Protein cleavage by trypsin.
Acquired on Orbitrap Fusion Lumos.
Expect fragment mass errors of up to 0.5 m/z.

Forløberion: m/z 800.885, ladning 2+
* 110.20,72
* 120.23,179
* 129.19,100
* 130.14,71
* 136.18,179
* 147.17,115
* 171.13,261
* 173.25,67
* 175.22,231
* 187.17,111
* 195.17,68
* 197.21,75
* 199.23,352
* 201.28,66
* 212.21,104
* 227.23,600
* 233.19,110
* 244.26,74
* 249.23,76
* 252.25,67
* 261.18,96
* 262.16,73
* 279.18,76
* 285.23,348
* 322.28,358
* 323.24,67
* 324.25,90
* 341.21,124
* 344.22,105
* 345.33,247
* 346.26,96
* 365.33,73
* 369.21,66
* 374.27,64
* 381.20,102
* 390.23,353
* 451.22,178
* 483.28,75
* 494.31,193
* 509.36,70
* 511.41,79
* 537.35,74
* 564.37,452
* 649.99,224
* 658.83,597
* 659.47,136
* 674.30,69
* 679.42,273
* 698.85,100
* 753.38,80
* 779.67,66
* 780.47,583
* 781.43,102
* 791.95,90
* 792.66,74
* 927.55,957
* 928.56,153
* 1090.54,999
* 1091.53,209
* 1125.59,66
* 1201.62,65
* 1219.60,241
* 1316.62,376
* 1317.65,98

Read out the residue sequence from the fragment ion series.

Precursor neutral mass is 1599.755 Da (m/z 800.885, charge state 2+).

y fragments, read from the C-terminus, starting with one water and one proton (19.018):
y1 175.22: +156.20 = R
y2 322.28: +147.06 = F
y3 451.22: +128.94 = E
y4 564.37: +113.15 = L/I
y5 679.42: +115.05 = D
y6 780.47: +101.05 = T
y7 927.55: +147.08 = F
y8 1090.54: +162.99 = Y
y9 1219.60: +129.06 = E
y10 1316.62: +97.02 = P
From the last y ion to the whole peptide (MH+): 284.14 = a gap that may be F + H, or H + M(+15.99), or K/Q + R (this step gives no order)

b ions read from the N-terminal end; the starting point is a proton (1.007):
b2 171.13: +170.12 = a gap that may be A + V, or G + L/I (this step gives no order)
b3 285.23: +114.10 = N
b5 511.41: +226.18 = a gap that may be E + P, or L/I + L/I (this step gives no order)
b6 674.30: +162.89 = Y

From these steps alone: [170.12]NPEYFTDLEFR. L stands for leucine or isoleucine, which have the same mass.

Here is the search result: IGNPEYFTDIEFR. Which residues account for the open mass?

170.12 = IG (calculated 170.106)
Whole peptide: calculated 1599.757 Da, measured 1599.755.

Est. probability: 99%
Fragment matches:
120.23 imm F
136.18 imm Y
171.13 b2
175.22 y1
285.23 b3
322.28 y2
365.33 b4-NH3
451.22 y3
483.28 a5
494.31 b5-NH3
511.41 b5
564.37 y4
649.99 y10-H2O++
658.83 y10++
674.30 b6
679.42 y5
780.47 y6
781.43 y6 iso1
791.95 prec-H2O++
927.55 y7
928.56 y7 iso1
1090.54 y8
1091.53 y8 iso1
1201.62 y9-H2O
1219.60 y9
1316.62 y10
1317.65 y10 iso1